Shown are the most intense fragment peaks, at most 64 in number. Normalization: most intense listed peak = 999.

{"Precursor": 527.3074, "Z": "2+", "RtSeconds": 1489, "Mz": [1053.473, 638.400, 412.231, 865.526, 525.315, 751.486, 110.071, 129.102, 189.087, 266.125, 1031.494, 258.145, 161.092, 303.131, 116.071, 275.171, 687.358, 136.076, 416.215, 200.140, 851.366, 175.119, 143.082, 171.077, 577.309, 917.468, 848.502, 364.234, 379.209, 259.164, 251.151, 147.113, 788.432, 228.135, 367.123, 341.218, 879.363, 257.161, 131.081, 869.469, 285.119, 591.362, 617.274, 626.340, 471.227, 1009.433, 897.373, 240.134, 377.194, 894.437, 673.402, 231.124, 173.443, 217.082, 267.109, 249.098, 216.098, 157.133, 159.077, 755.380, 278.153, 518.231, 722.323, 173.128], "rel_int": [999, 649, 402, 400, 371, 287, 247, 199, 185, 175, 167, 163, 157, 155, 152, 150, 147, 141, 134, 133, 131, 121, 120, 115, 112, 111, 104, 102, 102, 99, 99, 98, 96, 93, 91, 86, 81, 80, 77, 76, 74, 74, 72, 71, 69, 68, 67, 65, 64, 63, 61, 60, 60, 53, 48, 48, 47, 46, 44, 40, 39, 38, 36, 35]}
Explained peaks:
ion	m/z
immonium H	110.071
y1-H2O	129.102
y1	147.113
a2	161.092
b2-H2O	171.077
b2	189.087
int(NL-CO)	200.140
int(TN)	216.098
int(NL)	228.135
int(IH)	251.151
y2-H2O	257.161
y2-NH3	258.145
int(HQ)	266.125
y2	275.171
b3-H2O	285.119
b3	303.131
int(NLI)	341.218
int(IIH)	364.234
int(IHQ)	379.209
y3	412.231
b4	416.215
y4	525.315
y5	638.400
y6	751.486
y7-NH3	848.502
y7	865.526
Proposed sequence: STNLIIHQK - secure, 99%
Mods: none
Molecular formula: C46H80N14O14
Calculated monoisotopic mass: 1052.5978 Da
Matched intensity: 55%
Bonds covered: 7 of 8
Precursor neutral mass: 1052.600 Da

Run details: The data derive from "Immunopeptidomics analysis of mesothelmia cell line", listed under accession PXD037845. Material from Homo sapiens was analysed. No protease was added before measurement. Instrument = Orbitrap Fusion.